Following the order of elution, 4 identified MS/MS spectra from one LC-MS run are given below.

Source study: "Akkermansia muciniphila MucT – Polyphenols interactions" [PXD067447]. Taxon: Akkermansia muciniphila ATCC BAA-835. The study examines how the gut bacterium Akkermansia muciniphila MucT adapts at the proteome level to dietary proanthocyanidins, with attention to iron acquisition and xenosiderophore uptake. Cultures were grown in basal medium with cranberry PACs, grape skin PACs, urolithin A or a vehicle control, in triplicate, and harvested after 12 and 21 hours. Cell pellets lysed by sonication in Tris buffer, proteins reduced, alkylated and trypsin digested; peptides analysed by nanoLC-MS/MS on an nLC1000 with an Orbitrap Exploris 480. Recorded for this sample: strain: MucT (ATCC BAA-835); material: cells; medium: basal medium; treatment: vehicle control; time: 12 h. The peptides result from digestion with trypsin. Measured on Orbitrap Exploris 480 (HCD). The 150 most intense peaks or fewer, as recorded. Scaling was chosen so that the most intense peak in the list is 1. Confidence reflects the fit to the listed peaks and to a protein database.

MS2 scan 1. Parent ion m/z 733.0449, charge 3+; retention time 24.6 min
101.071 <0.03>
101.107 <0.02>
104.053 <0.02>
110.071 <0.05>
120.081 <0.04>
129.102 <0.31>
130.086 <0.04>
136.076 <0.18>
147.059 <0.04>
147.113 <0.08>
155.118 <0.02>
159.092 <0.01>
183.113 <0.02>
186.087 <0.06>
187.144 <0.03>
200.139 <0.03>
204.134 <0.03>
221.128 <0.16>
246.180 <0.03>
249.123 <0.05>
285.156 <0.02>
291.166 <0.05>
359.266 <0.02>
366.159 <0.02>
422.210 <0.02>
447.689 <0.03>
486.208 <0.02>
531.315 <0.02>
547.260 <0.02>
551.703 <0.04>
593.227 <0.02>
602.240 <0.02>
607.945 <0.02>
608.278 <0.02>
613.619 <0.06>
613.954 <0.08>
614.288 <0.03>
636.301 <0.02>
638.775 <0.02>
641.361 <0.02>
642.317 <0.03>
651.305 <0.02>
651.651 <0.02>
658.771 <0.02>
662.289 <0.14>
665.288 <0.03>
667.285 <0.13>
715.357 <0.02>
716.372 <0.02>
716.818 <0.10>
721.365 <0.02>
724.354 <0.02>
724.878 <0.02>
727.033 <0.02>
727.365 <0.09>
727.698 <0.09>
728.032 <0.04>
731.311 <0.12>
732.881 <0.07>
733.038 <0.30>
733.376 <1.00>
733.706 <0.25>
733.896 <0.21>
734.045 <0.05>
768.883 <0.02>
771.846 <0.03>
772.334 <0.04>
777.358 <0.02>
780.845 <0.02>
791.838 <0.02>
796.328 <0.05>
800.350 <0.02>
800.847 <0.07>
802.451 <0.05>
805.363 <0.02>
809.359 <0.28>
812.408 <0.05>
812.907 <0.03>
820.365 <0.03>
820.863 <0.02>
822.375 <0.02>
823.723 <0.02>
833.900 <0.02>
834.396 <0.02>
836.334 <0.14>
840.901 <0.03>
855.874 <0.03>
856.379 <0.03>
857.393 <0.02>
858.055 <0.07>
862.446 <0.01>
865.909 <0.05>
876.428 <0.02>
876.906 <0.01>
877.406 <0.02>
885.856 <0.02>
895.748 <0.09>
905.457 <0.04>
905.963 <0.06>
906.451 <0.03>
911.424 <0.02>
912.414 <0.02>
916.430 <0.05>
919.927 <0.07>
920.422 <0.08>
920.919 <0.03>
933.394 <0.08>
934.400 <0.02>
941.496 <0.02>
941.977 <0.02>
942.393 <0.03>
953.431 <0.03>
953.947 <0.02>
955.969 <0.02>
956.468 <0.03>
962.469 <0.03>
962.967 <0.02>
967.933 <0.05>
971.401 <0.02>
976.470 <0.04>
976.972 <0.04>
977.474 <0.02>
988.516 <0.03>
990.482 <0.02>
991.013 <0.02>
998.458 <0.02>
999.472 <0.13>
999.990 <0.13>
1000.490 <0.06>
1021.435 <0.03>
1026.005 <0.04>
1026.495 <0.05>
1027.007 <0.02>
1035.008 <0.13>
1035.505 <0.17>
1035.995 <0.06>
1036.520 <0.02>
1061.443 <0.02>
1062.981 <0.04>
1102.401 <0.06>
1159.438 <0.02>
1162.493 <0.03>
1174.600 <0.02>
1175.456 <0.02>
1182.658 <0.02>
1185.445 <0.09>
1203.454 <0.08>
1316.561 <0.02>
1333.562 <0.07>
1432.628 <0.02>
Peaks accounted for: [(101.107, "a1"), (110.071, "imm(H)"), (129.102, "y1-H2O"), (130.086, "y1-NH3"), (136.076, "imm(Y)"), (147.113, "y1"), (159.092, "imm(W)"), (183.113, "b2-NH3"), (200.139, "b2"), (246.180, "y2"), (359.266, "y3"), (531.315, "y5"), (716.372, "y12-H2O 2+"), (727.033, "precursor-H2O 3+"), (727.365, "precursor-NH3 3+"), (727.698, "precursor-NH3 3+ iso1"), (728.032, "precursor-NH3 3+ iso2"), (733.038, "precursor 3+"), (768.883, "y13 2+"), (777.358, "b13 2+"), (812.408, "y14 2+"), (812.907, "y14 2+ iso1"), (833.900, "b14 2+"), (834.396, "b14 2+ iso1"), (905.457, "y15 2+"), (905.963, "y15 2+ iso1"), (911.424, "b16-NH3 2+"), (916.430, "b9-H2O"), (919.927, "b16 2+"), (920.422, "b16 2+ iso1"), (920.919, "b16 2+ iso2"), (955.969, "y16 2+"), (956.468, "y16 2+ iso1"), (976.470, "b17 2+"), (976.972, "b17 2+ iso1"), (977.474, "b17 2+ iso2"), (990.482, "y17-H2O 2+"), (999.472, "y17 2+"), (1026.005, "b18 2+"), (1035.008, "y18 2+"), (1035.505, "y18 2+ iso1")]
Best hit: KASTWSSGERYYHLGDIVK
Certainty: good
PTMs: none
Elemental formula: C99H149N27O30
Theoretical neutral mass: 2196.0964 Da
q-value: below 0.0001
Neutral mass: 2196.113 Da

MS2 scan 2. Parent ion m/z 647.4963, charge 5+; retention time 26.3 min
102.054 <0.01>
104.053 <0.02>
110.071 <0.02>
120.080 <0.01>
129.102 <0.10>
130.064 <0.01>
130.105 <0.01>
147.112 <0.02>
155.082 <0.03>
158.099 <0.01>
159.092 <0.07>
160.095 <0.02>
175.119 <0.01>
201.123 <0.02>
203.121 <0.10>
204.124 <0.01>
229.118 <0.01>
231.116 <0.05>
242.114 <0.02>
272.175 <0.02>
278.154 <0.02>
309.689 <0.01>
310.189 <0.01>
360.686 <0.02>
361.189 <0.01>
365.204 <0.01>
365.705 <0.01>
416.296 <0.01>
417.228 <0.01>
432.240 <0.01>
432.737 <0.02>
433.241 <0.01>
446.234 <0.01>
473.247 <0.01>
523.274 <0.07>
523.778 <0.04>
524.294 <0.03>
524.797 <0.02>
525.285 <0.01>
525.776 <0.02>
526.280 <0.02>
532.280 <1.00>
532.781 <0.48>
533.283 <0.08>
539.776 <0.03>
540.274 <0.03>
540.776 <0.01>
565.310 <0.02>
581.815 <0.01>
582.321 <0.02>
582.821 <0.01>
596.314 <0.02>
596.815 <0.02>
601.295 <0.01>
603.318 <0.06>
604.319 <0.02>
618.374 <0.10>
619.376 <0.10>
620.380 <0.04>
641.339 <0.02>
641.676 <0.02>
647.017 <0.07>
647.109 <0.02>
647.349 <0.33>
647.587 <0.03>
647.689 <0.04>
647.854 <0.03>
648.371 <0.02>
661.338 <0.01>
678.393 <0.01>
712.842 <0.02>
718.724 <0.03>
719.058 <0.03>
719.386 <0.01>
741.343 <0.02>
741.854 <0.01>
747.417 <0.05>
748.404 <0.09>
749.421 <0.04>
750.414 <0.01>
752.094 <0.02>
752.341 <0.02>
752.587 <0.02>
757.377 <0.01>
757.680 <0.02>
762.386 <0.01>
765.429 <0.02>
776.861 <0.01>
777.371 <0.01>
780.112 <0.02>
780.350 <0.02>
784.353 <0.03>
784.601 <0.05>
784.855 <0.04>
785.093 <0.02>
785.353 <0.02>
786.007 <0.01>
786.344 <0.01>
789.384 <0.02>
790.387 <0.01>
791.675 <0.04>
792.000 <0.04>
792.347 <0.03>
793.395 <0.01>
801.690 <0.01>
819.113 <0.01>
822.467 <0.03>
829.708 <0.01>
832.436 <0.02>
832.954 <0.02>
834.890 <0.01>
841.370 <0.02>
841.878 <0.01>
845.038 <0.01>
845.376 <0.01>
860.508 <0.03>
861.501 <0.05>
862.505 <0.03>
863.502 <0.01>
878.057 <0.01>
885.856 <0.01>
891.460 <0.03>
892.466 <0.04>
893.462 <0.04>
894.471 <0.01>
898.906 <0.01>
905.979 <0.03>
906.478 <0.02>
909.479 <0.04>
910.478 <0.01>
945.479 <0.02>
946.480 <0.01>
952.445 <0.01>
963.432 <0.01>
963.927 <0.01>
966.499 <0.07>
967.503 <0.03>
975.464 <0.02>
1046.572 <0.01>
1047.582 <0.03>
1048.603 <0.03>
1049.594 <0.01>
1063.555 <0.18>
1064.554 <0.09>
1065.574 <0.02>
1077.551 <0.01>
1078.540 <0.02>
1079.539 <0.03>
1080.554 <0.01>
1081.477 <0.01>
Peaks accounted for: [(102.054, "imm(E)"), (104.053, "imm(M)"), (110.071, "imm(H)"), (120.080, "imm(F)"), (129.102, "y1-H2O"), (130.105, "y1-H2O iso1"), (147.112, "y1"), (159.092, "imm(W)"), (160.095, "imm(W) iso1"), (201.123, "a2"), (229.118, "b2"), (242.114, "b4-NH3 2+"), (278.154, "y2"), (601.295, "b5"), (603.318, "y5"), (604.319, "y5 iso1"), (712.842, "y12 2+"), (741.343, "y13 2+"), (776.861, "y14 2+"), (789.384, "y7"), (790.387, "y7 iso1"), (791.675, "y21 3+"), (841.370, "b14 2+"), (841.878, "b14 2+ iso1"), (898.906, "y16 2+"), (963.432, "y17 2+"), (963.927, "y17 2+ iso1"), (975.464, "y8")]
Best hit: VEDRTFICSEKEEDAGPTNHWADPVEMK
Certainty: good
PTMs: none
Elemental formula: C138H209N37O49S2
Theoretical neutral mass: 3232.4441 Da
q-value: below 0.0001
Neutral mass: 3232.445 Da
Further peaks fit a co-eluting peptide: MVPGSGSINYLR, charge 2, m/z 647.33; its peaks: y1 175.119, b2 231.116, y4 565.310, y5 678.393, y6 765.429, y8 909.479, y9 966.499, y10 1063.555

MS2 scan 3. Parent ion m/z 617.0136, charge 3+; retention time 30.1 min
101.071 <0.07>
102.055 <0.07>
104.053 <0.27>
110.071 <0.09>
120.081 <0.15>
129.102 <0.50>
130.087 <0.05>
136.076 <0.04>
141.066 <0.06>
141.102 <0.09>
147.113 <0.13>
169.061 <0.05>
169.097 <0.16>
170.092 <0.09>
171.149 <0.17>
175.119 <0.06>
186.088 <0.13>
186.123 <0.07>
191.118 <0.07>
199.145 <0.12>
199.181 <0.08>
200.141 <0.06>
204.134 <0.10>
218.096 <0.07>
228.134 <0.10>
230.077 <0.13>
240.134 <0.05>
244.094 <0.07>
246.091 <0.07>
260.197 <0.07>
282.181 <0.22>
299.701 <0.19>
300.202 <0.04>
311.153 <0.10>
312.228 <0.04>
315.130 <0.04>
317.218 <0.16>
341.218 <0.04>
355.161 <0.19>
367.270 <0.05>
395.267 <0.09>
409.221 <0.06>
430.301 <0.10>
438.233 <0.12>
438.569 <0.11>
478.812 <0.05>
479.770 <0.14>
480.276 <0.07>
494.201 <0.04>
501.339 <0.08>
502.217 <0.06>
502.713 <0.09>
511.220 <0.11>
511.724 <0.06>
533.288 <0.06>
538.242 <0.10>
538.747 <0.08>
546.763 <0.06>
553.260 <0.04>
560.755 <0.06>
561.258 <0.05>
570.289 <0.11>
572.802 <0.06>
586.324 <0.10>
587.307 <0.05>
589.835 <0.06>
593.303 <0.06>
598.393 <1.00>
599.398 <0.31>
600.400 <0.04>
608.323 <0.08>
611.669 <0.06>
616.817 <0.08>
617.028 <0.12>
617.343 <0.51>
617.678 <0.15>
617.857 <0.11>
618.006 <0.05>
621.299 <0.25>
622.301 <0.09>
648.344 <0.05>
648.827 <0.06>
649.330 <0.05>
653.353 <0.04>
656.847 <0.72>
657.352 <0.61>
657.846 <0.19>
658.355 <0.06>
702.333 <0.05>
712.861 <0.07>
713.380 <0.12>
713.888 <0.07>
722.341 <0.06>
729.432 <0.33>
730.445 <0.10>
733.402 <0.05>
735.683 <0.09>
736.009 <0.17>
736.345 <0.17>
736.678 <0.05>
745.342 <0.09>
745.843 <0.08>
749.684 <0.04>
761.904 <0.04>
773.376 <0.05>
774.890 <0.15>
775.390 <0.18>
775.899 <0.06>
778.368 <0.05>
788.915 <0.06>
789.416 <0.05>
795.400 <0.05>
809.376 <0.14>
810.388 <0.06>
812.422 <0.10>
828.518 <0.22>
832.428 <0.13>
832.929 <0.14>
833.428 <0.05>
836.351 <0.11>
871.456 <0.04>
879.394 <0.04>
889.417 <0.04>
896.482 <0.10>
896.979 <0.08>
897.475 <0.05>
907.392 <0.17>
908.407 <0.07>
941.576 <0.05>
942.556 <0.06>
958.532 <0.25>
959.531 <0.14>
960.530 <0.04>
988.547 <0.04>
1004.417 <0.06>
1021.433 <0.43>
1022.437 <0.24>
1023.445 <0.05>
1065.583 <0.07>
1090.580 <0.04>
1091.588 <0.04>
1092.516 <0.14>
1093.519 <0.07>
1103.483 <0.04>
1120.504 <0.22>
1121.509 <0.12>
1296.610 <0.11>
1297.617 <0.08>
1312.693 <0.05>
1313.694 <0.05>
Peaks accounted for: [(120.081, "imm(F)"), (136.076, "imm(Y)"), (171.149, "a2"), (175.119, "y1"), (199.145, "b2"), (311.153, "y5 2+"), (312.228, "b3"), (317.218, "b6-NH3 2+"), (409.221, "y3"), (621.299, "y5"), (622.301, "y5 iso1"), (648.827, "y12 2+"), (649.330, "y12 2+ iso1"), (712.861, "y13 2+"), (722.341, "y6"), (809.376, "y7"), (941.576, "b9"), (1296.610, "y12"), (1297.617, "y12 iso1")]
Best hit: VVLLKPSFGVSTPDAYR
Certainty: good
PTMs: none
Elemental formula: C86H137N21O24
Theoretical neutral mass: 1848.0145 Da
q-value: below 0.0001
Neutral mass: 1848.019 Da
Further peaks fit a co-eluting peptide: ANSFRDSENVMPALLGK, charge 3, m/z 616.98; its peaks: y1 147.113, b2 186.088, y2 204.134, y4 430.301, y5 501.339, y6 598.393, y7 729.432, b8 907.392, b9 1021.433, b10 1120.504

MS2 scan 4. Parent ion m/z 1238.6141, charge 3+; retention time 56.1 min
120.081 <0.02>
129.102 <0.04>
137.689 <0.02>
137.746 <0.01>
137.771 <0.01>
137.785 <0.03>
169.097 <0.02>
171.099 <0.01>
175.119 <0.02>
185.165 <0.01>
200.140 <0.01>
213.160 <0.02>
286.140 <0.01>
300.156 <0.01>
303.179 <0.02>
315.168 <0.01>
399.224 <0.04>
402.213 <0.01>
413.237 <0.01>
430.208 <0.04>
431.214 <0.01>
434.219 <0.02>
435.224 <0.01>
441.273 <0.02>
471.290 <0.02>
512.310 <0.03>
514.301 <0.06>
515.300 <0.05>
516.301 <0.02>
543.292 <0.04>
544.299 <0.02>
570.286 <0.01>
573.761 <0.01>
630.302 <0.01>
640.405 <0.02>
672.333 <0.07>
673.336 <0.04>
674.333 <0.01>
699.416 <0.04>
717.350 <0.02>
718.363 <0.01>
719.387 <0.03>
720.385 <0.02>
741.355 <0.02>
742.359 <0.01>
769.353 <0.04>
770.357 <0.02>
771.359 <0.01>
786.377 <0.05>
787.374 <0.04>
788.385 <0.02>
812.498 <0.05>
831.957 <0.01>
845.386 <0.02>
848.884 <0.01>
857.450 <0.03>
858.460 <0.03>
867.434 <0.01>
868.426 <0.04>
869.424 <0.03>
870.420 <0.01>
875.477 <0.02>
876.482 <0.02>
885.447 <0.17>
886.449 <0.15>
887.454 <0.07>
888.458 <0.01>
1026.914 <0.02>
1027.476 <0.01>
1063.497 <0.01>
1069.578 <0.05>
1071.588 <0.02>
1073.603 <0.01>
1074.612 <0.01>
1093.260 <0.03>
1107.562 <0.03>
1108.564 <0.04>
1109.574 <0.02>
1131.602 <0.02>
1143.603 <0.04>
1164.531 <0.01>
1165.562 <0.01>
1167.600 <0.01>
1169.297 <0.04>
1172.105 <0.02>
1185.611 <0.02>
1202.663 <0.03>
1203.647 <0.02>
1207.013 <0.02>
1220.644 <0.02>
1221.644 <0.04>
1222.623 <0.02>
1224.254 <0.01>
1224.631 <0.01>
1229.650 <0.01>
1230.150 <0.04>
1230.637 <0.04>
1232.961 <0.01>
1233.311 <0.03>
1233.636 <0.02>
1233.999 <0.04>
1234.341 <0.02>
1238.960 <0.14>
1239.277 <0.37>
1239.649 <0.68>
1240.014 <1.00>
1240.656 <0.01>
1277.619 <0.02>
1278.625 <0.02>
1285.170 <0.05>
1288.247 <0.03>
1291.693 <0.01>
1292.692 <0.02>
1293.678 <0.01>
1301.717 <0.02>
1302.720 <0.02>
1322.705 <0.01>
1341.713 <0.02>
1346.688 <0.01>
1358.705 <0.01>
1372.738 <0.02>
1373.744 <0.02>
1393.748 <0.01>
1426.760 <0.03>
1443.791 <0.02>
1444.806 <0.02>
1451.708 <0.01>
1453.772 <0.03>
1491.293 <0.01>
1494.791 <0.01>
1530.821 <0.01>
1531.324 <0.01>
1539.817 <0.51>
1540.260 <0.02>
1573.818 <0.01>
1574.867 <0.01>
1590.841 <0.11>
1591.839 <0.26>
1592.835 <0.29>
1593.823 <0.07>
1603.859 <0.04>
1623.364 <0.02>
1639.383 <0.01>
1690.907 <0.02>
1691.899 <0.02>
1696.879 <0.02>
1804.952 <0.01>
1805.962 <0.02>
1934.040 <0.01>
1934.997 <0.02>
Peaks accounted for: [(120.081, "imm(F)"), (175.119, "y1"), (471.290, "y8-H2O 2+"), (514.301, "y4"), (573.761, "b12-H2O 2+"), (630.302, "b13-H2O 2+"), (699.416, "y6"), (812.498, "y7"), (845.386, "b9"), (1063.497, "b11"), (1073.603, "y9"), (1074.612, "y9 iso1"), (1164.531, "b12"), (1185.611, "y10-NH3"), (1202.663, "y10"), (1277.619, "b13"), (1278.625, "b13 iso1"), (1301.717, "y11"), (1302.720, "y11 iso1"), (1372.738, "y12"), (1373.744, "y12 iso1"), (1426.760, "y13-NH3"), (1443.791, "y13"), (1444.806, "y13 iso1")]
Best hit: TGRAEASGDAFTIMTADELDFAAAVENFIGKPIER
Certainty: good
PTMs: none
Elemental formula: C162H253N43O55S
Theoretical neutral mass: 3712.8043 Da
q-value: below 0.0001
Neutral mass: 3712.820 Da